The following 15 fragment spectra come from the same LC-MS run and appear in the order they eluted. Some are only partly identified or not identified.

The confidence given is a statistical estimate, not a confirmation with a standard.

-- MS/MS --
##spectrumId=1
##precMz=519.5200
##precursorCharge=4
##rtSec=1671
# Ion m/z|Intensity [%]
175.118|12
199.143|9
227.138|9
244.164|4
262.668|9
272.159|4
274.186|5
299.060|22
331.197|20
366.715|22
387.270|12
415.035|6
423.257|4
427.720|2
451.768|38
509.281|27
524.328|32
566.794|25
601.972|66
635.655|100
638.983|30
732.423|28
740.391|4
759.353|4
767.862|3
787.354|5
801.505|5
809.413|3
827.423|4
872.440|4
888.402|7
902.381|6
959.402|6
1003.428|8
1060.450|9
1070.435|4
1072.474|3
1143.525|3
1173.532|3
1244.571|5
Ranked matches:
#1 [Carbamidomethyl]-LTLRDESADDGIAHHLVR (confidence 85%)
#2 none of these (confidence 15%)
Fragment annotation:
635.655 → y17³⁺
601.972 → y16³⁺
451.768 → y8²⁺
524.328 → y4
732.423 → y6
509.281 → y9²⁺
566.794 → y10²⁺
366.715 → y6²⁺
331.197 → y5²⁺
387.270 → y3
175.118 → y1
262.668 → y4²⁺
274.186 → y2
272.159 → b2
759.353 → y14-NH3²⁺
423.257 → y7²⁺
244.164 → a2
872.440 → b7
767.862 → y14²⁺
1173.532 → b10
427.720 → b7-H2O²⁺

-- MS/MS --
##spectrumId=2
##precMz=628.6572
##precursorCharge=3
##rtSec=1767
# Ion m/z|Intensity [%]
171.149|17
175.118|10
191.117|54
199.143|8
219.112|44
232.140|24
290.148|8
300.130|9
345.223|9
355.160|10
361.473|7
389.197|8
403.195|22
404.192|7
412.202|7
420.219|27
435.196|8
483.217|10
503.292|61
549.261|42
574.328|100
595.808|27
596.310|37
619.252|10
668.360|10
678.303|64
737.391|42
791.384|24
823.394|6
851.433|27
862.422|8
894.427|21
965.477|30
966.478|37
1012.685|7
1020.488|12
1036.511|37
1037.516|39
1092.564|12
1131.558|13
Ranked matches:
#1 VVPQEQAPTAAIEEGSTR via the M+1 peak (confidence 90%)
Fragment annotation:
678.303 → y6
549.261 → y5
420.219 → y4
791.384 → y7
403.195 → y4-NH3
171.149 → a2
1131.558 → y11
1092.564 → b11
355.160 → internal-PQE
175.118 → y1
483.217 → internal-PQEQ
199.143 → b2
862.422 → y8

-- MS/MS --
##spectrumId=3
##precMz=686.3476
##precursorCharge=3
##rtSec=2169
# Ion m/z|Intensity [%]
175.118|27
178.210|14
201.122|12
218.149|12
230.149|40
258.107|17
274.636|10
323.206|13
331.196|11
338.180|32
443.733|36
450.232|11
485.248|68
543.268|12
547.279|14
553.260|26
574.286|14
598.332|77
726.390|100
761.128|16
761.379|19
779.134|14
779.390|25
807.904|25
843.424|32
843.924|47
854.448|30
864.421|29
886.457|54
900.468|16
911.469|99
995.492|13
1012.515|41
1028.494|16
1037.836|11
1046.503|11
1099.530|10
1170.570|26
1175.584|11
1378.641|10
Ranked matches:
#1 GAELAETAREAAPELAETAR via the M+1 peak (confidence 90%)
Fragment annotation:
886.457 → y8
843.924 → y16²⁺ M+1
443.733 → y8²⁺
843.424 → y16²⁺
175.118 → y1
1170.570 → b12
553.260 → b6-H2O
807.904 → y15²⁺
258.107 → b3
1028.494 → b10
547.279 → y5
450.232 → b9²⁺
1099.530 → b11
1378.641 → b14-H2O

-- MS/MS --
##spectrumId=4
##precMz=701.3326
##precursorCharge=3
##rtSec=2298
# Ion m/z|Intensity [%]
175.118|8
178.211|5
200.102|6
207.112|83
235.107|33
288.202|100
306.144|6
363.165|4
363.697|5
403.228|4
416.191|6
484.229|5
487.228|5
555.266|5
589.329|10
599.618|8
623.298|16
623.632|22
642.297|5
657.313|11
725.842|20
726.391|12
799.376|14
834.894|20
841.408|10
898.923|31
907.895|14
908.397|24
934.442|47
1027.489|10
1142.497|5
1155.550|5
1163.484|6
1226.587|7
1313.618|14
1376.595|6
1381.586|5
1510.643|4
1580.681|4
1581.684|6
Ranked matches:
#1 SFAGAAFHSAQWDHSVDLR (confidence 99%)
Fragment annotation:
288.202 → y2
207.112 → a2
934.442 → y17²⁺
235.107 → b2
898.923 → y16²⁺
908.397 → b17²⁺ M+1
623.632 → y17³⁺ M+1
725.842 → y12²⁺
834.894 → y14²⁺
623.298 → y17³⁺
1313.618 → y11
907.895 → b17²⁺
799.376 → y13²⁺
726.391 → y6
657.313 → y11²⁺
1027.489 → y8
589.329 → y5
841.408 → y7
599.618 → y16³⁺
175.118 → y1
1226.587 → y10
306.144 → b3
416.191 → b5-H2O
1376.595 → b13
200.102 → internal-AQ
363.697 → y6²⁺
1155.550 → y9
487.228 → b6-H2O
403.228 → y3
363.165 → b4

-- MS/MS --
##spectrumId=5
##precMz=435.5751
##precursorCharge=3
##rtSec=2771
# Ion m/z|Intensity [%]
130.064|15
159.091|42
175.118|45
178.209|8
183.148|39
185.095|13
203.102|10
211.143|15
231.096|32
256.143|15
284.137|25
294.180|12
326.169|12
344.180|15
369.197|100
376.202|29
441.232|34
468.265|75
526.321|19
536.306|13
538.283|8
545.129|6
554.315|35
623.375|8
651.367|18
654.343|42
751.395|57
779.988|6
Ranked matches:
#1 PLTELPWVGHR (confidence 99%)
Fragment annotation:
369.197 → y3
468.265 → y4
751.395 → y6
175.118 → y1
654.343 → y5
159.091 → immonium W
183.148 → a2
554.315 → b5
441.232 → b4
231.096 → internal-TE
376.202 → y6²⁺
284.137 → internal-PW
526.321 → a5
651.367 → b6
344.180 → internal-LTE
211.143 → b2
256.143 → internal-PW-CO
536.306 → b5-H2O
326.169 → internal-LTE-H2O
294.180 → b3-H2O
203.102 → internal-TE-CO
623.375 → a6

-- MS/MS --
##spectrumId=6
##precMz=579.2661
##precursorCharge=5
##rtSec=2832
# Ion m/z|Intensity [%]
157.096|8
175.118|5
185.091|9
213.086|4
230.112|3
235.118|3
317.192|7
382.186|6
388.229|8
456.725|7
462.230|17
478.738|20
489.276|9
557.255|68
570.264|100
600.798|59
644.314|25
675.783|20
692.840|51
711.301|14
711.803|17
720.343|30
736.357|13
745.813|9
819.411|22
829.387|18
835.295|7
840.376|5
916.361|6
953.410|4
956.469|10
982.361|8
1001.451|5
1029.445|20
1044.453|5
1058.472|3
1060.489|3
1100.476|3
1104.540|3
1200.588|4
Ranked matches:
#1 AASPHSLC[Carbamidomethyl]EFIDASPSPFHVC[Carbamidomethyl]ATAAAR + a sodium ion in place of a proton (+21.982 Da) (site open) (confidence 90%)
Fragment annotation:
600.798 → y11²⁺
692.840 → y13²⁺
720.343 → y7
644.314 → y12²⁺
819.411 → y8
478.738 → y9²⁺
675.783 → b12²⁺
462.230 → y13³⁺
711.803 → b13²⁺ M+1
711.301 → b13²⁺
736.357 → y14²⁺
956.469 → y9
185.091 → internal-SP
489.276 → y5
745.813 → b14-H2O²⁺
388.229 → y4
157.096 → internal-SP-CO
317.192 → y3
382.186 → internal-PFH
840.376 → y16²⁺
175.118 → y1
953.410 → b9
1200.588 → y11
1100.476 → b10
230.112 → b3
235.118 → internal-PH

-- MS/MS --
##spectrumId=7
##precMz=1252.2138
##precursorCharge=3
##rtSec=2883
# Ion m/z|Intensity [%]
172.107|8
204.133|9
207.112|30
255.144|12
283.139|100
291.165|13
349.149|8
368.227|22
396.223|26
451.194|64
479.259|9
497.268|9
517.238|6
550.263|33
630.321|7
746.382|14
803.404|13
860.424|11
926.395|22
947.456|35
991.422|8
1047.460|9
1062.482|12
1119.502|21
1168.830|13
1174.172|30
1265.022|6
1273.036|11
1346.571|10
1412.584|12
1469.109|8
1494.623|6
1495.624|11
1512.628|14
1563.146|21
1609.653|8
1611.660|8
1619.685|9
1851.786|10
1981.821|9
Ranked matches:
#1 AYPGQITSNMFC[Carbamidomethyl]AGYLEGGKDSC[Carbamidomethyl]QGDSGGPVVC[Carbamidomethyl]SGK (confidence 99%)
Fragment annotation:
283.139 → internal-PGQ
451.194 → y4
947.456 → y10
550.263 → y5
1174.172 → y34³⁺
207.112 → a2
396.223 → internal-PGQI
926.395 → y19²⁺
1119.502 → y12
1563.146 → y30²⁺
1512.628 → y29²⁺
746.382 → y7
291.165 → y3
803.404 → y8
1062.482 → y11
1495.624 → y15 M+1
1273.036 → y25²⁺
860.424 → y9
1346.571 → y26²⁺
1851.786 → y19
1619.685 → y31²⁺
497.268 → internal-PGQIT
1047.460 → y21²⁺
204.133 → y2
1469.109 → y28²⁺
1609.653 → y16
630.321 → b6
1494.623 → y15
517.238 → b5

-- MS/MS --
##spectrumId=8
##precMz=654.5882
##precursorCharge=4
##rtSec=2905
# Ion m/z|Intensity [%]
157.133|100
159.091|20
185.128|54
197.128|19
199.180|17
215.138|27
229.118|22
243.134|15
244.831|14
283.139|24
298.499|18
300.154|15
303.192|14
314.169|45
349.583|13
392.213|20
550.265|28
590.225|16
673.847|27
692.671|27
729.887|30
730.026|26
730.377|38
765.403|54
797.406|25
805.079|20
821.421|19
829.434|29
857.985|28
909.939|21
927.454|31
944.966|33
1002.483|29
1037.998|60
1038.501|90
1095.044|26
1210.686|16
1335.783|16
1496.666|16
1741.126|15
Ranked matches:
#1 AIEIIADAC[Carbamidomethyl]QALNFSHQHGIIHR via the M+1 peak (confidence 90%)
Fragment annotation:
157.133 → a2
1038.501 → y18²⁺ M+1
1037.998 → y18²⁺
765.403 → y13²⁺
185.128 → b2
314.169 → b3
944.966 → y16²⁺
729.887 → y12²⁺
1002.483 → y17²⁺
829.434 → y14²⁺
730.026 → y19³⁺
300.154 → internal-IAD

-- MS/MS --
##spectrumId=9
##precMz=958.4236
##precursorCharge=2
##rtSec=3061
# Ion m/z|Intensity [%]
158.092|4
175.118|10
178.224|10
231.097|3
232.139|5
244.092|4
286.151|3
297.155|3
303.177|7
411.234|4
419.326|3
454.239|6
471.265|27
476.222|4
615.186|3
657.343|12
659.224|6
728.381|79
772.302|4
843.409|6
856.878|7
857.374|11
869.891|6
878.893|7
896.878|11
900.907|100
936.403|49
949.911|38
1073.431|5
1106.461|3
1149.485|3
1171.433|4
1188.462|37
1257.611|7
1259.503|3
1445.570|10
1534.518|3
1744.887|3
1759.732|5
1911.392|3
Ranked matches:
#1 DAGYTELAETDAWPAAGR with a sodium ion in place of a proton (+21.982 Da) (unlocalised) (confidence 90%)
Fragment annotation:
900.907 → y17²⁺
728.381 → y7
949.911 → prec-NH3²⁺
1188.462 → b11
471.265 → y5
657.343 → y6
857.374 → y16-NH3²⁺ M+1
1445.570 → b13
175.118 → y1
303.177 → y3
856.878 → y16-NH3²⁺
1257.611 → y12
843.409 → y8
659.224 → b6
454.239 → y5-NH3
232.139 → y2
1073.431 → b10
158.092 → y1-NH3
772.302 → b7
244.092 → b3
1259.503 → b12
297.155 → internal-PAAG
286.151 → y3-NH3
231.097 → internal-ET

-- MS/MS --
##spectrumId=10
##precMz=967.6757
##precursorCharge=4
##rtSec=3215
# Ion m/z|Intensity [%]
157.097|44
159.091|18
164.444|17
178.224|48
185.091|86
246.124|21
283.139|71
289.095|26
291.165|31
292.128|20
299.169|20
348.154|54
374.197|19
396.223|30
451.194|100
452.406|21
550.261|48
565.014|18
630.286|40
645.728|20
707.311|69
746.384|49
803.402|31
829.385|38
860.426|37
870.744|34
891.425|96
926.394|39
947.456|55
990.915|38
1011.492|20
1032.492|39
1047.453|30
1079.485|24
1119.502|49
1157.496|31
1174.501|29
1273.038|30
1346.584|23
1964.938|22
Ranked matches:
#1 [Delta:H(2)C(2)]-SAYPGQITSNMFC[Carbamidomethyl]AGYLEGGKDSC[Carbamidomethyl]QGDSGGPVVC[Carbamidomethyl]SGK (confidence 35%)
#2 none of these (confidence 65%)
Fragment annotation:
451.194 → y4
185.091 → b2
283.139 → internal-PGQ
947.456 → y10
348.154 → b3
1119.502 → y12
746.384 → y7
550.261 → y5
157.097 → a2
630.286 → b6
926.394 → y19²⁺
990.915 → y20²⁺
860.426 → y9
803.402 → y8
291.165 → y3
1157.496 → y23²⁺
1047.453 → y21²⁺
1273.038 → y25²⁺
396.223 → internal-PGQI
289.095 → internal-C[Carbamidomethyl]Q
1346.584 → y26²⁺
299.169 → internal-GQI
292.128 → internal-AGY

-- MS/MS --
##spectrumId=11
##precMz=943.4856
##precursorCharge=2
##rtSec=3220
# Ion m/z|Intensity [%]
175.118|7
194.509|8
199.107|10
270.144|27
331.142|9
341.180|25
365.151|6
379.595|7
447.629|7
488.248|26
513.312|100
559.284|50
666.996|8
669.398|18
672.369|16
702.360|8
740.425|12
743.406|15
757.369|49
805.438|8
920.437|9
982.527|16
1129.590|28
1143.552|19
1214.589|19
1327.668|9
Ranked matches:
#1 [Delta:H(2)C(2)]-TAAAFALAC[Carbamidomethyl]DQAGVPLQR (confidence 90%)
Fragment annotation:
513.312 → y4
559.284 → b6
270.144 → b3
488.248 → b5
341.180 → b4
1214.589 → y11
1143.552 → y10
669.398 → y6
672.369 → b7
743.406 → b8
199.107 → b2
1327.668 → y12
175.118 → y1

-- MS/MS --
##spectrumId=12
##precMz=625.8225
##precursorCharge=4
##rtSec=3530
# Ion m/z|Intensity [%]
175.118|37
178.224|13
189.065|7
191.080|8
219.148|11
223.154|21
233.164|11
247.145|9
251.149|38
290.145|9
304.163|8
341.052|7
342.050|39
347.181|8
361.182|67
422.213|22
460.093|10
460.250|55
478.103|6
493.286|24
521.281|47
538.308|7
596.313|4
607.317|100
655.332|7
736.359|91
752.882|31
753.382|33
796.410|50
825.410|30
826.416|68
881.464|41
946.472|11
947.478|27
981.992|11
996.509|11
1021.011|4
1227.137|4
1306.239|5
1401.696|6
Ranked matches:
#1 HLNGVW[Dioxidation]GLGERPGVFIEFVADR (confidence 90%)
Fragment annotation:
607.317 → y5
736.359 → y6
826.416 → b15²⁺
361.182 → y3
460.250 → y4
796.410 → y14²⁺
521.281 → b5
881.464 → y16²⁺
251.149 → b2
175.118 → y1
753.382 → b14²⁺ M+1
752.882 → b14²⁺
947.478 → b17²⁺
493.286 → a5
422.213 → b4
223.154 → a2
219.148 → internal-VF-CO
981.992 → y17-NH3²⁺
996.509 → y8
247.145 → internal-VF
290.145 → y2
347.181 → b3-H2O
304.163 → y5²⁺
1021.011 → b18²⁺

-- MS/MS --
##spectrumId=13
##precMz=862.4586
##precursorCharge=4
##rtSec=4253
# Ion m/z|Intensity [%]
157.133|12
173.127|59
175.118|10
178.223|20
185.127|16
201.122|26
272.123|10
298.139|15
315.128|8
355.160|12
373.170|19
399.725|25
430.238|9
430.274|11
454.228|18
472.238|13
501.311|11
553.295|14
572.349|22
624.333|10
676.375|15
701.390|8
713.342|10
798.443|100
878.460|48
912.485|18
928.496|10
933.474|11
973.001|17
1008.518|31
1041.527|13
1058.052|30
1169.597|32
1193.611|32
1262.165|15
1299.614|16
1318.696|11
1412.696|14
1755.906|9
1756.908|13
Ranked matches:
#1 ALVDAGADVIALPAEWVPGPLKEYHW[Dioxidation]NTLLR (confidence 30%)
#2 none of these (confidence 70%)
Fragment annotation:
878.460 → y14²⁺
1169.597 → y19²⁺
185.127 → b2
1756.908 → y14 M+1
157.133 → a2
175.118 → y1
713.342 → b8
1755.906 → y14

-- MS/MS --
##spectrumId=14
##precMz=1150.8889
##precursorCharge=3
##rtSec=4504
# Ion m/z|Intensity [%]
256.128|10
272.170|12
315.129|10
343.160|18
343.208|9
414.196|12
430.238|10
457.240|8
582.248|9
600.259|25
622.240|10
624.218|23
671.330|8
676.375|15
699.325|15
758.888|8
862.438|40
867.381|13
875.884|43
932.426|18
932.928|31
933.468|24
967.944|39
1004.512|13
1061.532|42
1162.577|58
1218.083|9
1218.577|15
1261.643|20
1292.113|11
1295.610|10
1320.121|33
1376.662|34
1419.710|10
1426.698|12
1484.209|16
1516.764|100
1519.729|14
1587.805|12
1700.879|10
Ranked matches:
#1 AGVDAADVLGFDLMTHDLAPSAVTGAAGEFVSAPR with a sodium ion in place of a proton (+21.982 Da) (unlocalised) (confidence 90%)
Fragment annotation:
1516.764 → y16
1162.577 → y12
875.884 → b17²⁺
1061.532 → y11
862.438 → y8
967.944 → b19²⁺
1376.662 → y27²⁺
1320.121 → y26²⁺
932.928 → b18²⁺ M+1
600.259 → b7
933.468 → y9
1261.643 → y13
343.160 → b4
932.426 → b18²⁺
676.375 → y6
699.325 → b8
1218.577 → y24²⁺ M+1
1004.512 → y10
414.196 → b5
1587.805 → y17
272.170 → y2
430.238 → y4
1419.710 → y15
1700.879 → y18
256.128 → internal-APS
343.208 → y3
582.248 → b7-H2O
1218.083 → y24²⁺
671.330 → a8
758.888 → y16²⁺

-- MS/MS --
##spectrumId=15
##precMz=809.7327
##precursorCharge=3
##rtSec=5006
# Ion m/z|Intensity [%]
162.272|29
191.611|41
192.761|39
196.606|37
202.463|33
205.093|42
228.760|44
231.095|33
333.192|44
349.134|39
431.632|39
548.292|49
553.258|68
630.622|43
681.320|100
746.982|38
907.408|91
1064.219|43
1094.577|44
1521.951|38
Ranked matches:
#1 PPTDAAQPEPVDNPFFAWLWK via the M+1 peak (confidence 90%)
Fragment annotation:
681.320 → b7
907.408 → b9
553.258 → b6
333.192 → y2
1094.577 → y8

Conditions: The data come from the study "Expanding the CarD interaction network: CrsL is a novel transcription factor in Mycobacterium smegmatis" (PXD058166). Derived from Mycolicibacterium smegmatis. Conditions of this sample: material: cells; genotype: ApeB-FLAG; treatment: anhydrotetracycline induction; dose: 10 ng/mL anhydrotetracycline; time: stationary phase (24 h); medium: Middlebrook 7H9 with 0.2% glycerol and 0.05% Tween 80; extract: anti-FLAG immunoprecipitation eluate. The sample was digested using trypsin. Data were collected with HCD fragmentation on Orbitrap Fusion Lumos.